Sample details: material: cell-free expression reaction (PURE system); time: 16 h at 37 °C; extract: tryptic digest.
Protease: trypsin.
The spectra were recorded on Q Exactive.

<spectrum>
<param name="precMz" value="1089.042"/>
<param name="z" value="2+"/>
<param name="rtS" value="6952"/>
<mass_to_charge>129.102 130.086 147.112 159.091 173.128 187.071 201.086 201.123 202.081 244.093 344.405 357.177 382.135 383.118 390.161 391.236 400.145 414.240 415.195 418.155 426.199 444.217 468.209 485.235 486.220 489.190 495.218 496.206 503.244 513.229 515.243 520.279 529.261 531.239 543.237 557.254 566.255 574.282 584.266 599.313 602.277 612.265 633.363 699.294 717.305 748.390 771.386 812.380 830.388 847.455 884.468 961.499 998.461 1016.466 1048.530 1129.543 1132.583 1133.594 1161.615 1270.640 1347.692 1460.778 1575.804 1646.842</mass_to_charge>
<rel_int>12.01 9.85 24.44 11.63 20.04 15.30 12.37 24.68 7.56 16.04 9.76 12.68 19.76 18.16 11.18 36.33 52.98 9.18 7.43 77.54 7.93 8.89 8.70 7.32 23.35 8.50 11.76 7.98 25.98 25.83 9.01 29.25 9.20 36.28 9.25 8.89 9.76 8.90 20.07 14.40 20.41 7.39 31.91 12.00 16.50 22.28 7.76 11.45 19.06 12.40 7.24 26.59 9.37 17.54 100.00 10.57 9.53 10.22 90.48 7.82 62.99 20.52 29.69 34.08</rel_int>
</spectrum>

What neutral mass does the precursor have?
By the relation M = (m/z − 1.00728) × 2, M is 2176.069 Da.

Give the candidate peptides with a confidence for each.
#1 SSGGEIADLWLSNVDLELMK | 0.99

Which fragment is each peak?
129.102 (y1-18), 130.086 (y1-17), 147.112 (y1), 159.091 (immonium W), 173.128 (internal LS-28), 187.071 (internal GE), 201.123 (internal LS), 202.081 (internal SN), 244.093 (internal GGE), 357.177 (internal GGEI), 390.161 (a5), 391.236 (y3), 400.145 (b5-18), 415.195 (internal DLW), 418.155 (b5), 503.244 (a6), 513.229 (b6-18), 520.279 (y4), 531.239 (b6), 574.282 (a7), 584.266 (b7-18), 602.277 (b7), 633.363 (y5), 699.294 (b8-18), 717.305 (b8), 748.390 (y6), 812.380 (b9-18), 830.388 (b9), 847.455 (y7), 961.499 (y8), 998.461 (b10-18), 1016.466 (b10), 1048.530 (y9), 1129.543 (b11), 1161.615 (y10), 1347.692 (y11), 1460.778 (y12), 1575.804 (y13), 1646.842 (y14)